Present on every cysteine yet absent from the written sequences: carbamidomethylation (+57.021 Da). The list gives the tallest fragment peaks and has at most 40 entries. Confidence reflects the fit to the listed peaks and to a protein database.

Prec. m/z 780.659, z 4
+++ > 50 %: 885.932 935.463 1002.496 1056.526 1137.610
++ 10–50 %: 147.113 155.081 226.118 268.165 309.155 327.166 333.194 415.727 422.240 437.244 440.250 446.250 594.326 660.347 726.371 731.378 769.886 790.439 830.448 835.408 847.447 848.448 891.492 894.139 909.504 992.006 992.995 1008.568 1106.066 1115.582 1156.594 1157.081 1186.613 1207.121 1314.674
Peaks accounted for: 147.113 = y(1), 660.347 = y(6), 731.378 = y(7), 830.448 = y(8), 415.727 = y(8)++, 1002.496 = y(10), 1115.582 = y(11), 1186.613 = y(12), 1314.674 = y(13), 726.371 = y(14)++, 769.886 = y(15)++, 835.408 = y(16)++, 885.932 = y(17)++, 935.463 = y(18)++, 992.006 = y(19)++, 1056.526 = y(20)++, 1106.066 = y(21)++, 1156.594 = y(22)++, 1207.121 = y(23)++, 894.139 = y(26)+++, 268.165 = b(3), 440.250 = b(5), 594.326 = b(7), 909.504 = b(10), 1008.568 = b(11), 1137.610 = b(12), 422.240 = b(5)-H2O, 790.439 = b(9)-H2O, 891.492 = b(10)-H2O, 155.081 = int PG, 226.118 = int PGA, 327.166 = int PGAT
Call: LPGATPGLTTVEIVTMSHQALGDVAGRGNEK
Confidence in the match: medium
Other candidates: PLGATPGLTTVEIVTMSHQALGDVAGRGNEK [very low]
Two adjacent residues could be the other way round.

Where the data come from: Sampled organism(s): Homo sapiens. Conditions of this sample: material: cultured cells incubated with human plasma; treatment: human plasma and biotin (TurboID proximity labeling); extract: streptavidin pull-down of biotinylated proteins. The proteins underwent trypsin digestion. Note that the data were acquired on Q Exactive with HCD fragmentation.